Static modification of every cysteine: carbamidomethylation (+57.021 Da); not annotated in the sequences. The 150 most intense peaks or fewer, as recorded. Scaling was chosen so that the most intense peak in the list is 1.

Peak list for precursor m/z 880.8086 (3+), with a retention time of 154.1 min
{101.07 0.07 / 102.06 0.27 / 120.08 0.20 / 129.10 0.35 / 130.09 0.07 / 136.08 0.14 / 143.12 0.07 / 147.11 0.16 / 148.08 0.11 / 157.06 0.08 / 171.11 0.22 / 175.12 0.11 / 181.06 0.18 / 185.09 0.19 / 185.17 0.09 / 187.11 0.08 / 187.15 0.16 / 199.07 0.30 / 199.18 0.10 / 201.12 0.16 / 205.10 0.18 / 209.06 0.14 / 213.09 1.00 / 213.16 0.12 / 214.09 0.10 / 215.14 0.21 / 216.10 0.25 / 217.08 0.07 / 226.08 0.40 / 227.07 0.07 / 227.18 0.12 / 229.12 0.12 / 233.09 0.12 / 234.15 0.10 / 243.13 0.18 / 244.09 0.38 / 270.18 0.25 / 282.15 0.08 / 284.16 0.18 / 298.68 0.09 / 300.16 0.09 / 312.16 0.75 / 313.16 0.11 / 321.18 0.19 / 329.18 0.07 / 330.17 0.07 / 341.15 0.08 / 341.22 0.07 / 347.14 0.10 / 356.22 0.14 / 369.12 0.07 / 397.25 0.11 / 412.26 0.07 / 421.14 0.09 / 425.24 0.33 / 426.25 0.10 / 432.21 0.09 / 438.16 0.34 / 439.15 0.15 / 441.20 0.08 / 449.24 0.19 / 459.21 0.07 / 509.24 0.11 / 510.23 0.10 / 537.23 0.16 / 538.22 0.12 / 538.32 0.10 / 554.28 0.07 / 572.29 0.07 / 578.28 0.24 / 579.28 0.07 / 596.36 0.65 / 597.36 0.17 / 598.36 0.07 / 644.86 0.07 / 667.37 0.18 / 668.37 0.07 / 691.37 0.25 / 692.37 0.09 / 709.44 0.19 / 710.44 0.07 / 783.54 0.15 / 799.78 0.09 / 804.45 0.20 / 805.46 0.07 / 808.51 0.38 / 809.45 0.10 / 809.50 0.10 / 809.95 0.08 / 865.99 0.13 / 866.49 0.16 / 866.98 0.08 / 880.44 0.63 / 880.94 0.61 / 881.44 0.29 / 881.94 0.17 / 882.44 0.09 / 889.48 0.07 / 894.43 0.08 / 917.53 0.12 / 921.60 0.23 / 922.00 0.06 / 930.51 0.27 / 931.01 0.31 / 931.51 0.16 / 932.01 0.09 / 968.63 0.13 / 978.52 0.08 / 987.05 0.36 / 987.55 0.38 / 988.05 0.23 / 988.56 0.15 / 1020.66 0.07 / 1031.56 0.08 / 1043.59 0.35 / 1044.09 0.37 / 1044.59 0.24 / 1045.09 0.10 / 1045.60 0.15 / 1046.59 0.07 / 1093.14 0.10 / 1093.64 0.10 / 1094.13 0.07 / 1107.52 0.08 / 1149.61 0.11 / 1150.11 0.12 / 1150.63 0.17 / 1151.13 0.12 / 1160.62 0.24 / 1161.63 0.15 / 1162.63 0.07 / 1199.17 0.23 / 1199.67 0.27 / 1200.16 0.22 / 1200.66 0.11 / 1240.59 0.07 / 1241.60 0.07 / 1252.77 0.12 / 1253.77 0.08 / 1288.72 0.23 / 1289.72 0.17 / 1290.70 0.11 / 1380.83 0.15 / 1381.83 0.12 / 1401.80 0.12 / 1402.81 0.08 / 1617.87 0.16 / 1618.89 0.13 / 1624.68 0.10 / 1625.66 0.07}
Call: ENPDVLIEISEIKDQLLLEQSSK 99%
Molecular formula: C115H194N28O42; Precursor error: +5.1 ppm; Matched intensity: 50%; Bond coverage: 19 of 22; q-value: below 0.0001; Observed mass: 2639.404 Da; Residues whose order the peaks leave open: E1-N2, S10-E11, D14-Q15
Marked peaks: 147.11 is y1; 234.15 is y2; 321.18 is y3; 449.24 is y4; 578.28 is y5; 691.37 is y6; 804.45 is y7; 917.53 is y8; 1160.62 is y10; 1288.72 is y11; 644.86 is y11²⁺; 1401.80 is y12; 1617.87 is y14; 809.45 is y14²⁺; 865.99 is y15²⁺; 930.51 is y16²⁺; 987.05 is y17²⁺; 1043.59 is y18²⁺; 1093.14 is y19²⁺; 1199.17 is y21²⁺; 799.78 is y21³⁺; 244.09 is b2; 341.15 is b3; 129.10 is y1-H2O; 130.09 is y1-NH3; 432.21 is y4-NH3; 922.00 is y16-NH3²⁺; 226.08 is b2-H2O; 227.07 is b2-NH3; 438.16 is b4-H2O; 439.15 is b4-NH3; 537.23 is b5-H2O; 538.22 is b5-NH3; 102.06 is a1; 216.10 is a2; 312.16 is internal-PDV; 330.17 is internal-EIS; 356.22 is internal-LIE; 425.24 is internal-PDVL; 459.21 is internal-EISE; 538.32 is internal-PDVLI; 667.37 is internal-PDVLIE; 101.07 is imm Q; 313.16 is internal-PDV M+1; 426.25 is internal-PDVL M+1; 692.37 is y6 M+1; 805.46 is y7 M+1; 809.95 is y14²⁺ M+1; 866.49 is y15²⁺ M+1; 931.01 is y16²⁺ M+1; 931.51 is y16²⁺ M+2; 932.01 is y16²⁺ M+3; 987.55 is y17²⁺ M+1; 988.05 is y17²⁺ M+2; 988.56 is y17²⁺ M+3; 1044.09 is y18²⁺ M+1; 1044.59 is y18²⁺ M+2; 1045.09 is y18²⁺ M+3; 1093.64 is y19²⁺ M+1; 1094.13 is y19²⁺ M+2; 1161.63 is y10 M+1; 1162.63 is y10 M+2; 1199.67 is y21²⁺ M+1; 1200.16 is y21²⁺ M+2; 1200.66 is y21²⁺ M+3; 1289.72 is y11 M+1; 1402.81 is y12 M+1; 1618.89 is y14 M+1

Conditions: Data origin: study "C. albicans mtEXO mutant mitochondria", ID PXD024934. The sample analysed here came from Candida albicans. The sample: material: isolated mitochondria; extract: FASP trypsin digest. Proteins were digested with trypsin. Instrument used: LTQ Orbitrap Elite. Fragmentation used: HCD.